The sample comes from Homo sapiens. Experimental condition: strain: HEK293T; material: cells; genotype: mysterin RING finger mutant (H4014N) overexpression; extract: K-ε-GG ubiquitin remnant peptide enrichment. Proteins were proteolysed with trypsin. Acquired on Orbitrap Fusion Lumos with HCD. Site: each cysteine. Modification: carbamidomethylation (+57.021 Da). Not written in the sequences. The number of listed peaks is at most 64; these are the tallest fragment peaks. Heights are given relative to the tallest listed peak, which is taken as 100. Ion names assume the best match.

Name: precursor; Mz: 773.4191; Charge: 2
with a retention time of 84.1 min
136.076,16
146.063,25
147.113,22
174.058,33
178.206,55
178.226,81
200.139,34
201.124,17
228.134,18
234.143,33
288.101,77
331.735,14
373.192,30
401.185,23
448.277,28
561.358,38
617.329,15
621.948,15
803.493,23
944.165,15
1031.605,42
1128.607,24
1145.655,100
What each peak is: 146.063 a1 | 147.113 y1 | 174.058 b1 | 200.139 int NI-CO | 201.124 int LS | 228.134 int NI | 234.143 y2 | 288.101 b2 | 373.192 a3 | 401.185 b3 | 448.277 y4 | 561.358 y5 | 803.493 y6 | 1031.605 y8 | 1128.607 y9-NH3 | 1145.655 y9
Possible sequences:
#1 [Acetyl]-MNINDLK[GG]LTLSK | firm, 99%
Modified residues: acetylation on the N-terminus and a diglycine remnant of ubiquitin on K7
Elemental formula: C66H116N18O22S
Calculated monoisotopic mass: 1544.8232 Da
Error: +0.3 ppm
Backbone bonds with an ion: 9 of 11
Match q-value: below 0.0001
Source protein: UDP-N-acetylhexosamine pyrophosphorylase (UAP1, Q16222)
Residues whose order the peaks leave open: D5-L6, T9-L10